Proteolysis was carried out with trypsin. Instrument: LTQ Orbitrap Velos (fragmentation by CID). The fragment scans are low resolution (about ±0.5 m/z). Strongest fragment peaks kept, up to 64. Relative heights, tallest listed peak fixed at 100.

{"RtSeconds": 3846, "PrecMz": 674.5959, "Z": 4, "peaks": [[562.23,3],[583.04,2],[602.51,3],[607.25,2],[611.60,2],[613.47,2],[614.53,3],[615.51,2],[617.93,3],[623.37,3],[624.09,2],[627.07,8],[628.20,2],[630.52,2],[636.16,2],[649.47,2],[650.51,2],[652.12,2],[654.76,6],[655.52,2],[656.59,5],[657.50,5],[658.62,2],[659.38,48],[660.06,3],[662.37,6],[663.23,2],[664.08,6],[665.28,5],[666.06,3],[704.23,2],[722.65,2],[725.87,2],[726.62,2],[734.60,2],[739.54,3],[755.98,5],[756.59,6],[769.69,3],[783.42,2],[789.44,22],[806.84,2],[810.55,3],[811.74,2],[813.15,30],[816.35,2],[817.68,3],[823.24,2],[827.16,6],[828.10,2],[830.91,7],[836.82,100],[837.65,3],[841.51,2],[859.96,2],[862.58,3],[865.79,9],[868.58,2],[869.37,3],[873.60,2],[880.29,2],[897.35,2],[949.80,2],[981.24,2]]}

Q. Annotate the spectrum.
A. 602.51 [y6] | 739.54 [y7] | 789.44 [y23³⁺] | 810.55 [y8] | 813.15 [y24³⁺] | 836.82 [y25³⁺] | 865.79 [y26³⁺]

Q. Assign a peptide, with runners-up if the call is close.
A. TSAAVRPDSSADSVVEEALAHGLAVSR, secure, 99%

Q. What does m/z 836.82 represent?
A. For m/z 836.82, the assignment is y25³⁺: the last 25 residues (AAVRPDSSADSVVEEALAHGLAVSR), charge 3+.

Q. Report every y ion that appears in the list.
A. y6, y7, y8, y23, y24, y25 and y26.